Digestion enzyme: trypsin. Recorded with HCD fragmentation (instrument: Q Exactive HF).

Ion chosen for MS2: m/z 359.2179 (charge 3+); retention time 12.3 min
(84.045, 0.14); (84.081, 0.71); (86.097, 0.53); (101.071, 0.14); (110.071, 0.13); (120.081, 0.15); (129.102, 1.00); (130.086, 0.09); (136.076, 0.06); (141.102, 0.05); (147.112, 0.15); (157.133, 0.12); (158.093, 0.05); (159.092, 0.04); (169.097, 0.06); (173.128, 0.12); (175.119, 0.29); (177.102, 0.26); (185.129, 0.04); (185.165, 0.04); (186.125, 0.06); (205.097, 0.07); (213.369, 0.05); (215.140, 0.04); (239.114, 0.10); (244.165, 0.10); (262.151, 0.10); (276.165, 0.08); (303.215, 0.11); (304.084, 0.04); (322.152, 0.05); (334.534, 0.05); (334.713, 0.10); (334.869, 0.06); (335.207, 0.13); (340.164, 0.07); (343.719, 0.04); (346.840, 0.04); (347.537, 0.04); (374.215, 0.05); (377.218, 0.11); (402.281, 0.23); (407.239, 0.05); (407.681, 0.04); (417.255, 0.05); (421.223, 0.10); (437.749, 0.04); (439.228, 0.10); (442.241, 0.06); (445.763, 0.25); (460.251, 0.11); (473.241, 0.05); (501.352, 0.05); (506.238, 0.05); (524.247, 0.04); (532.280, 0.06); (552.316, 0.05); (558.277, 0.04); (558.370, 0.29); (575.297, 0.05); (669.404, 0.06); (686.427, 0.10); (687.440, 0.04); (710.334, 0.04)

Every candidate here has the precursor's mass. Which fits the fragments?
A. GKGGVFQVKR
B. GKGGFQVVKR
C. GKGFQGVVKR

C, i.e. GKGFQGVVKR. Matched fragment ions of the b and y series: 6 for A, 8 for B and 11 for C.

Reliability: 99%
Peak annotations:
84.045: immonium Q-NH3
84.081: immonium K-NH3
101.071: immonium Q
120.081: immonium F
158.093: y1-NH3
169.097: b2-NH3
175.119: y1
186.125: b2
303.215: y2
335.207: y6-NH3++
343.719: y6++
402.281: y3
417.255: y7++
445.763: y8++
501.352: y4
558.277: b6-NH3
558.370: y5
575.297: b6
669.404: y6-NH3
686.427: y6